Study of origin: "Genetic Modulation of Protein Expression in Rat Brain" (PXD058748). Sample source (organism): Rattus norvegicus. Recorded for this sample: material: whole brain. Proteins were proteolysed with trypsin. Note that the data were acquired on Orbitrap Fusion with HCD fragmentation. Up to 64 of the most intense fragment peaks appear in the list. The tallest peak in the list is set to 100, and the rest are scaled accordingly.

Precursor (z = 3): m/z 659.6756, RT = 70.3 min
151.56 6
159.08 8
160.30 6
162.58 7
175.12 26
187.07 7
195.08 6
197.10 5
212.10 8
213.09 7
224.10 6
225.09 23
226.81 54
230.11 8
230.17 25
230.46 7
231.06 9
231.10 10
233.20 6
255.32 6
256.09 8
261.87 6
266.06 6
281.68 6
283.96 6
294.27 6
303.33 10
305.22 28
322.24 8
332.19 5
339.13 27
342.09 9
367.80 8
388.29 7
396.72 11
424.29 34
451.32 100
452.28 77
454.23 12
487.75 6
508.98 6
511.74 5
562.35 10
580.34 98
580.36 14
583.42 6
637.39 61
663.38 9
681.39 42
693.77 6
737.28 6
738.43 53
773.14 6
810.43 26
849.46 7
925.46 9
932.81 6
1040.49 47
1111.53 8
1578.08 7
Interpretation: (tmtpro)-FQTEDDAQTGEK(tmtpro) - high
Modifications: a TMTpro tag on the N-terminus and a TMTpro tag on K12
Monoisotopic mass: 1975.9984 Da
Precursor mass error: +3.3 ppm
Residues the ladder does not order: none
Peak annotations:
151.56 6 ?
159.08 8 int TG
160.30 6 ?
162.58 7 ?
175.12 26 ?
187.07 7 int DA
195.08 6 ?
197.10 5 ?
212.10 8 int QT-H2O
213.09 7 int TE-H2O
224.10 6 ?
225.09 23 ?
226.81 54 ?
230.11 8 int QT
230.17 25 ?
230.46 7 ?
231.06 9 int DD
231.10 10 int TE
233.20 6 ?
255.32 6 ?
256.09 8 ?
261.87 6 ?
266.06 6 ?
281.68 6 y2-H2O²⁺
283.96 6 ?
294.27 6 ?
303.33 10 ?
305.22 28 cleaved tag
322.24 8 ?
332.19 5 ?
339.13 27 ?
342.09 9 ?
367.80 8 ?
388.29 7 ?
396.72 11 ?
424.29 34 a1
451.32 100 y1
452.28 77 b1
454.23 12 ?
487.75 6 ?
508.98 6 ?
511.74 5 ?
562.35 10 y2-H2O
580.34 98 b2
580.36 14 y2
583.42 6 ?
637.39 61 y3
663.38 9 b3-H2O
681.39 42 b3
693.77 6 ?
737.28 6 ?
738.43 53 y4
773.14 6 ?
810.43 26 b4
849.46 7 y5-NH3
925.46 9 b5
932.81 6 ?
1040.49 47 b6
1111.53 8 b7
1578.08 7 ?